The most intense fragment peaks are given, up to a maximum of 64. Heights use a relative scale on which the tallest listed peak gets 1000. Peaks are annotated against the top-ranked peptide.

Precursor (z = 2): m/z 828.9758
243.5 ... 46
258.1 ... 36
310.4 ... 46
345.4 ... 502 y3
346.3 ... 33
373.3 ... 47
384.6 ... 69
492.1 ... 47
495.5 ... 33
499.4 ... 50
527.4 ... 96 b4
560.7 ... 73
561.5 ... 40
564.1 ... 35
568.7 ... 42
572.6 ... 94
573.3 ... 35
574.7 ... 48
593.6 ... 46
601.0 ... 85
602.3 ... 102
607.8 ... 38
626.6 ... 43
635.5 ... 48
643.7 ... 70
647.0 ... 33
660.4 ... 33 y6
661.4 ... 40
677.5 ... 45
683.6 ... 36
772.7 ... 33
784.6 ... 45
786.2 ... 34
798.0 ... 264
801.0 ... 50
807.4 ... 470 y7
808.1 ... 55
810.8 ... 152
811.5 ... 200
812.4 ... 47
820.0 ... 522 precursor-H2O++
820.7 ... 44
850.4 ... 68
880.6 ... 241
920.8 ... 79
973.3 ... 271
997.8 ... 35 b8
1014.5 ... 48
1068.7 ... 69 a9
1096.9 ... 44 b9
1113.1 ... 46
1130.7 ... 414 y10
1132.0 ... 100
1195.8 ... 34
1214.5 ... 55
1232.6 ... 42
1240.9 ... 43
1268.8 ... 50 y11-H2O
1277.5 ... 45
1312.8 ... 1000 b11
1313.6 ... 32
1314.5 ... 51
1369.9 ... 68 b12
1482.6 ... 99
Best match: (fo)-TLQRPILFVTDGLR
Conf.: 85%
Modifications: formylation on the N-terminus; Calculated monoisotopic mass: 1655.9359 Da; Matched intensity: 48%; Backbone bonds with an ion: 6 of 13; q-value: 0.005; Residues whose order the peaks leave open: T1-R4, P5-L7, T10-D11, L13-R14

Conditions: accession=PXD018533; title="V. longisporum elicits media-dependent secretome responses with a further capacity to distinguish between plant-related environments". The sample originates from Verticillium longisporum. Sample conditions: strain: Vl43; material: culture supernatant (exoproteome); medium: simulated xylem medium; time: 4 days in test medium after 4 days pre-culture. Digest: trypsin. The instrument in this experiment was LTQ Orbitrap Velos; ions were fragmented by CID. Fragment masses are of low resolution, good to about 0.5 m/z.